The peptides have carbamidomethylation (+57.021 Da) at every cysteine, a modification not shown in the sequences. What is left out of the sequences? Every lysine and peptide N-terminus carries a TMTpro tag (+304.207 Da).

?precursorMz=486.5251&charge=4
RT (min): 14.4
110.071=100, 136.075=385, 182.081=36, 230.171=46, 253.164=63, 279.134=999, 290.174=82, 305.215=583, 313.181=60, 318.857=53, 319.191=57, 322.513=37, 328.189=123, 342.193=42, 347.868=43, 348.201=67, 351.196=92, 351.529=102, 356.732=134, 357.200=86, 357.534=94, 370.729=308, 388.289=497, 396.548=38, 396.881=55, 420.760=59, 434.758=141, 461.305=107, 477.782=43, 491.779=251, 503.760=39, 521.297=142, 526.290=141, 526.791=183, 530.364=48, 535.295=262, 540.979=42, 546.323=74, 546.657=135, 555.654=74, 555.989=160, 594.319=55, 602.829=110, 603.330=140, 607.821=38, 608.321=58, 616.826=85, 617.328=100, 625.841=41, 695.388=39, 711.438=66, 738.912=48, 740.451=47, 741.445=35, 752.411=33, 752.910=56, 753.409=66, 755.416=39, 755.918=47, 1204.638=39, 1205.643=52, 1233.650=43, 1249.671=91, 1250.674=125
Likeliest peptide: R(+28.03)GGHQNSYKPY (0.85)
Chemical formula: C75[13C]14H137N21[15N]4O23 | Share of listed intensity explained: 57% | Cleavages seen: 7 of 10 | Protein: Heterogeneous nuclear ribonucleoprotein D0 (HNRNPD, Q14103) | Position in protein: 345-355 | Neutral mass: 1942.071 Da | Residues the ladder does not order: R1-H4
Fragment ions: 182.081 [y1+ +Y], 279.134 [y2+ +P], 711.438 [y3+ +K], 740.451 [b4+], 370.729 [b4++], 434.758 [b5++ +Q], 290.174 [b5+++], 491.779 [b6++ +N], 328.189 [b6+++], 535.295 [b7++ +S], 357.200 [b7+++], 616.826 [b8++ +Y], 555.654 [b9+++ +K], 526.290 [b7-H2O++], 607.821 [b8-H2O++], 608.321 [b8-NH3++], 530.364 [int KP], 110.071 [H immonium], 136.075 [Y immonium], 305.215 [tag ion], 357.534 [b7+++ isotope], 526.791 [b7-H2O++ isotope], 617.328 [b8++ isotope]

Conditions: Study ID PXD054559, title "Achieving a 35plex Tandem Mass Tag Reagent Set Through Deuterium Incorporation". The origin of the sample is Homo sapiens. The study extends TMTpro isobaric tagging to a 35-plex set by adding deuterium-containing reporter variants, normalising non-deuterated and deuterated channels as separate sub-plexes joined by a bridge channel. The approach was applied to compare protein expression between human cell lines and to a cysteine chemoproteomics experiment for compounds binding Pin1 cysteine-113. Conditions of this sample: material: cells. The proteins underwent trypsin digestion. Fragmentation type: HCD.